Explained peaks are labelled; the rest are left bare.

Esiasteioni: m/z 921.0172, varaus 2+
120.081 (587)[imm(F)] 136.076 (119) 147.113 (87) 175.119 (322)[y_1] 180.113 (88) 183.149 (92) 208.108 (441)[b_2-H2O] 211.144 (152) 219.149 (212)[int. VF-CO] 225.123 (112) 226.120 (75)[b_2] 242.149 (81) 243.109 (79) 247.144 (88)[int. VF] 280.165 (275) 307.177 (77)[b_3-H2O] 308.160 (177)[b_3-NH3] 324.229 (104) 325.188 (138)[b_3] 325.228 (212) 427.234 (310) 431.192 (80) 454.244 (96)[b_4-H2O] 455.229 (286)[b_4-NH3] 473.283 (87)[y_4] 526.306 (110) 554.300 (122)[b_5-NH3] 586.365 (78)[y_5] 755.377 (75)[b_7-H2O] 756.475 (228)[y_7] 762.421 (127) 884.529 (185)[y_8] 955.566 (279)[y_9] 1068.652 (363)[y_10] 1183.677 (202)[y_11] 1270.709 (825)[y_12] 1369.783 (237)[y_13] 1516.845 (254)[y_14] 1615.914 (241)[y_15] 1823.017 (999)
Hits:
1. QPVFVSDLAQGILNAIR (very strong)
Theoretical neutral mass: 1840.0207 Da
Precursor error: -0.5 ppm
Matched intensity: 65%
Backbone bonds with an ion: 12 of 16
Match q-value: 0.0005
Precursor neutral mass: 1840.020 Da
Stretches of unproven order: Q1-P2, G11-I12, N14-I16

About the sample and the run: Species listed for the study: Spodoptera frugiperda and Trichoplusia ni. Sample details: strain: Sf21; material: cells; extract: tryptic peptides, high pH reversed-phase prefractionated; method: MaxQuant Andromeda peak list, HCD FTMS. Digestion of the proteins employed trypsin. Multiply charged fragments may be listed at their singly charged m/z, since the data were charge-deconvoluted.